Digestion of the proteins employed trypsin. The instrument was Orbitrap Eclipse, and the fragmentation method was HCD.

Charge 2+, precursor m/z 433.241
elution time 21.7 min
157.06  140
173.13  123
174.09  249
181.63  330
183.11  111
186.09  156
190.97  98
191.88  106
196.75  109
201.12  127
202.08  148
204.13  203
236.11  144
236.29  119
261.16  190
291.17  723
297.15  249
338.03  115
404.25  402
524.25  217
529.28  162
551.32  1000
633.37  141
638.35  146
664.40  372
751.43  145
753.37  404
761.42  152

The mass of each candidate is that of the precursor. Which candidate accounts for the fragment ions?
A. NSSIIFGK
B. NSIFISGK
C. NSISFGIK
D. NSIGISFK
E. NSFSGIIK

B fits best. Tally of matched b and y ions: 4 for A, 7 for B, 4 for C, 4 for D and 3 for E.

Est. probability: 99%
Peak annotations: 173.13 = internal SI-CO; 174.09 = a2; 183.11 = internal SI-H2O; 201.12 = internal SI; 202.08 = b2; 204.13 = y2; 261.16 = internal IF; 291.17 = y3; 297.15 = b3-H2O; 404.25 = y4; 551.32 = y5; 664.40 = y6; 751.43 = y7